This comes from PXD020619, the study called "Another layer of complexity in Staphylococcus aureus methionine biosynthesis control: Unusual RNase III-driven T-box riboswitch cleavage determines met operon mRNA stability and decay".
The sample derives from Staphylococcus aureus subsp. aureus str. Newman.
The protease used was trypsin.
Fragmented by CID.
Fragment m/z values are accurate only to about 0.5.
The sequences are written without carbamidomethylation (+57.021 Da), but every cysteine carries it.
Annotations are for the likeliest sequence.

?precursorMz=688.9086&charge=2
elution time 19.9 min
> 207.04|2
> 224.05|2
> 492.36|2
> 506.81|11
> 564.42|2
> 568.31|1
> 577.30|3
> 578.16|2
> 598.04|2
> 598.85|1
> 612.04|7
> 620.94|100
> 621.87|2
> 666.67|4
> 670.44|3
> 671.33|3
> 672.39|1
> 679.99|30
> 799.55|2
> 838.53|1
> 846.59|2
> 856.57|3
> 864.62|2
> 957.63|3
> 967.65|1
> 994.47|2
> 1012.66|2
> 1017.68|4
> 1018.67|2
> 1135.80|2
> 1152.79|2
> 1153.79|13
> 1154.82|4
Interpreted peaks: y8 856.57 | y9 +T 957.63 | y11 +PV 1153.79 | y11^2 577.30 | b2 +GR[Label:13C(6)15N(4)] 224.05 | b9 846.59 | b10 +R[Label:13C(6)15N(4)] 1012.66 | b10^2 506.81 | b12^2 +PL 612.04 | y11-18 1135.80 | b2-17 207.04 | b10-18 994.47 | precursor-18^2 679.99 | y11 isotope 1154.82
Best match: GR[Label:13C(6)15N(4)]PVTGPGNR[Label:13C(6)15N(4)]PLK[Label:13C(6)15N(2)] (prob. 99%)
Mods: a heavy SILAC label on R2, a heavy SILAC label on R10 and a heavy SILAC label on K13
Formula: C40[13C]18H101N11[15N]10O16
Calculated mass: 1375.8043 Da
Precursor mass error: -1.2 ppm
Explained intensity: 38%
Precursor neutral mass: 1375.803 Da